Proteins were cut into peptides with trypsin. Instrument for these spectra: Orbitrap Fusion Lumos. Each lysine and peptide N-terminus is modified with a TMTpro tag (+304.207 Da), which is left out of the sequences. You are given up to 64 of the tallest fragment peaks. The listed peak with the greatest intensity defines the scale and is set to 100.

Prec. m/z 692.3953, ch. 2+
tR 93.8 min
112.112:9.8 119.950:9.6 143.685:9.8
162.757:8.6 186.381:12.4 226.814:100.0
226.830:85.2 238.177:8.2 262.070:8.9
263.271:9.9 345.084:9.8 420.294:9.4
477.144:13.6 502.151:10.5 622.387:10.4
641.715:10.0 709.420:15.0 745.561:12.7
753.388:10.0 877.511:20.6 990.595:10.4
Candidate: FGISPALFID
Confidence: 90%
Modifications: only the fixed ones; Molecular formula: C61[13C]7H103N11[15N]2O17; Calculated mass: 1382.7770 Da; Precursor error: -0.7 ppm; Explained intensity: 14%; Bonds covered: 4 of 9; Order taken from the database: F1-I3, P5-A6, F8-D10
Ion assignments: 622.387: b3 | 709.420: b4 | 877.511: b6 | 990.595: b7